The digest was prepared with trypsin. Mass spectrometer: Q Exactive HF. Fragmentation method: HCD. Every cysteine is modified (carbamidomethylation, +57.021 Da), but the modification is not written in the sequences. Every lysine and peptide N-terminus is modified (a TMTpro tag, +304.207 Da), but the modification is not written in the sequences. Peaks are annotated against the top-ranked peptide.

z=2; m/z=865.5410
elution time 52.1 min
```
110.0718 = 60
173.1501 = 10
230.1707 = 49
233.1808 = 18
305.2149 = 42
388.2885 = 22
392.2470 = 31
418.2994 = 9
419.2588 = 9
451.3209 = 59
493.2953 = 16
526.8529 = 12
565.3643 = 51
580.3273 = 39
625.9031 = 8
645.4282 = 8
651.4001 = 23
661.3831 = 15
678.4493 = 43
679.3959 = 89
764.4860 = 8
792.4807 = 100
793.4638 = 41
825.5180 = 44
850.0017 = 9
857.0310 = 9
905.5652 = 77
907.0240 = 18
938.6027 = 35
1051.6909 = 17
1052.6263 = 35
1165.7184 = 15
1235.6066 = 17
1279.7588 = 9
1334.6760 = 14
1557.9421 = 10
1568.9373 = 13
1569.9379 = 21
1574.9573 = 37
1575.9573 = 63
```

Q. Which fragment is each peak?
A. 451.32 [y1+]; 565.36 [y2+]; 678.45 [y3+]; 825.52 [y4+]; 938.60 [y5+]; 1051.69 [y6+]; 392.25 [b1+]; 493.30 [b2+]; 580.33 [b3+]; 679.40 [b4+]; 792.48 [b5+]; 905.57 [b6+]; 1052.63 [b7+]; 1165.72 [b8+]; 1279.76 [b9+]; 661.38 [b4-H2O+]; 651.40 [a4+]; 764.49 [a5+]; 857.03 [parent-NH3++]; 305.21 [whole tag]

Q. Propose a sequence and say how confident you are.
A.
1. STSVILFLNK (confidence 0.99)

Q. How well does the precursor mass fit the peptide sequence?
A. Calculation gives m/z 865.5390, hence an error of +2.3 ppm.